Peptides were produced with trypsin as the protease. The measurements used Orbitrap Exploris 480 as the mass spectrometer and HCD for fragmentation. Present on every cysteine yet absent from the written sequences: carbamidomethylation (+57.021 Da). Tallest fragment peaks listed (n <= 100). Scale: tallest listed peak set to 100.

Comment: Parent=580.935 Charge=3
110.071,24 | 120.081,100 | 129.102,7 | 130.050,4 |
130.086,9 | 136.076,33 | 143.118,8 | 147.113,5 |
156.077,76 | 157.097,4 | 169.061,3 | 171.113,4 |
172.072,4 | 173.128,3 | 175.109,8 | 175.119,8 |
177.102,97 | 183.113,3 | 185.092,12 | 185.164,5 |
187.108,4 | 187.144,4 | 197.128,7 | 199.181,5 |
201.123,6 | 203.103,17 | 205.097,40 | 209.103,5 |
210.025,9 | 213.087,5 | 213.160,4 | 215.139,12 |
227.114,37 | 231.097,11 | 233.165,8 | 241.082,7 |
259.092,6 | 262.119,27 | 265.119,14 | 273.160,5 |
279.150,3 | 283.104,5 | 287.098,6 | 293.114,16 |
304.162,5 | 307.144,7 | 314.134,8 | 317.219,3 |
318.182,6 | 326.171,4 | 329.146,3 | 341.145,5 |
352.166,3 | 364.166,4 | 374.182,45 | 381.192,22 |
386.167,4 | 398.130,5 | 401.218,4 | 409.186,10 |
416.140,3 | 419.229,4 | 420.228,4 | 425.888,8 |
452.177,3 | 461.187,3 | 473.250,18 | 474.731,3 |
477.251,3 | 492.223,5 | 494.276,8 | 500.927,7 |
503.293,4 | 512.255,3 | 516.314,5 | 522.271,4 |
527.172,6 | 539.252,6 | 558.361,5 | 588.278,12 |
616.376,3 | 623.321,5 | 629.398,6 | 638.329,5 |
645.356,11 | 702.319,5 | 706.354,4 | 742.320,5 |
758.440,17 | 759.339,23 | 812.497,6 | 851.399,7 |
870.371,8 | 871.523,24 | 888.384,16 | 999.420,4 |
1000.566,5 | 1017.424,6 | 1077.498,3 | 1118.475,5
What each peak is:
ion	m/z
y1	156.077
y2	227.114
y3	374.182
y4	473.250
y5	588.278
y6	702.319
y7	759.339
y8	888.384
y9	1017.424
y10	1118.475
b2	205.097
b3	262.119
b4	409.186
b5	522.271
b6	623.321
y2-H2O	209.103
y7-NH3	742.320
y8-H2O	870.371
y9-H2O	999.420
b7-H2O	706.354
a2	177.102
a4	381.192
a5	494.276
internal-GN	172.072
internal-TT-CO	175.109
internal-TT-H2O	185.092
internal-IT-CO	187.144
internal-IT-H2O	197.128
internal-TT	203.103
internal-TE-H2O	213.087
internal-IT	215.139
internal-TE	231.097
internal-EE-H2O	241.082
internal-EE	259.092
internal-GND	287.098
internal-GFI	318.182
internal-NDV	329.146
internal-FGF	352.166
internal-GNDV	386.167
internal-EGND	416.140
internal-GFIT	419.229
internal-TTEE	461.187
immonium H	110.071
immonium F	120.081
Likeliest peptide: GFGFITTEEGNDVFAH
Match confidence: near certain, 99%
Mods: none; Molecular formula: C79H109N19O26; Theoretical neutral mass: 1739.7791 Da; Share of listed intensity explained: 66%; Bond coverage: 14 of 15; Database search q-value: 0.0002; Measured neutral mass: 1739.783 Da; Specificity: one end was not made by the enzyme; Order taken from the database: G1-F2